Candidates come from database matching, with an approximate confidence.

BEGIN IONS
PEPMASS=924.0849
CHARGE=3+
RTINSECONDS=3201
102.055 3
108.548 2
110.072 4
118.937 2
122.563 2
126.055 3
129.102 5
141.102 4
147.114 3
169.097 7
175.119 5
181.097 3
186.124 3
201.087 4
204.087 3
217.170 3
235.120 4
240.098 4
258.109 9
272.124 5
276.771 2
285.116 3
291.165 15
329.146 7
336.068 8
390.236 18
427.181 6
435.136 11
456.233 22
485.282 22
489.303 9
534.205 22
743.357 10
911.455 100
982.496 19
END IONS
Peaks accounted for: 102.055 (imm(E)) | 141.102 (AP-CO internal) | 169.097 (AP internal) | 175.119 (y1) | 201.087 (AE internal) | 240.098 (EQ-H2O internal) | 258.109 (EQ internal) | 272.124 (b3) | 329.146 (QEA internal) | 427.181 (PAEE internal) | 456.233 (y9²⁺) | 485.282 (y5) | 911.455 (y9) | 982.496 (y10)
Peptide: AAEEAGAAATSEAGSGEQEAAPAEEPAAAR (tentative, 60%)

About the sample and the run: organism=Gallus gallus. Sample conditions: strain: specific-pathogen-free White Leghorn; material: spleen; time: 4 days post-infection. The enzyme used for digestion was trypsin. The experiment used Q Exactive as its mass spectrometer.